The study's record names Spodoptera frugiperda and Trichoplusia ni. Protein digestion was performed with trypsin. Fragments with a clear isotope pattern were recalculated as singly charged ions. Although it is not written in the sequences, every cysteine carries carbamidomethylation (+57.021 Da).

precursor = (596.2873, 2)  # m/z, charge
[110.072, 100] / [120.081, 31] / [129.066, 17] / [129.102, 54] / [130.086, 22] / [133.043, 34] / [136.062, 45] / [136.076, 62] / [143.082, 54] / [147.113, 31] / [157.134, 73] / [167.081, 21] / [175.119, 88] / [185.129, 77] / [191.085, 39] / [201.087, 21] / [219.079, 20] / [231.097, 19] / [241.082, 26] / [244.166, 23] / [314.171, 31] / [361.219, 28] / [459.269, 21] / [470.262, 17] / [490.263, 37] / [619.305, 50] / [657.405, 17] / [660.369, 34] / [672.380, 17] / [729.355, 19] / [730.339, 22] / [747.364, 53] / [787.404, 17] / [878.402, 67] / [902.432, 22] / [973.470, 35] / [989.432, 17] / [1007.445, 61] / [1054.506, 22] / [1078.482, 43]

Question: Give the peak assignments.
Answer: y1 +R at 175.119, y3 +SV at 361.219, y4 +E at 490.263, y5 +E at 619.305, y6 +Q at 747.364, y7 +M at 878.402, y8 +E at 1007.445, y9 +A at 1078.482, b2 +LA at 185.129, b3 +E at 314.171, y6-H2O at 729.355, y6-NH3 at 730.339, y8-H2O at 989.432, a2 at 157.134, internal AE at 201.087

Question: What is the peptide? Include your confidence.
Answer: LAEMQEESVR (very strong)

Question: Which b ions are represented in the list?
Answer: b2 and b3.

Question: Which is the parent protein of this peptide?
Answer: Regulatory protein zeste (SFRICE_000716, A0A2H1WJI6, Spodoptera frugiperda), residues 974 to 983 (other genes whose proteins hold it: 1).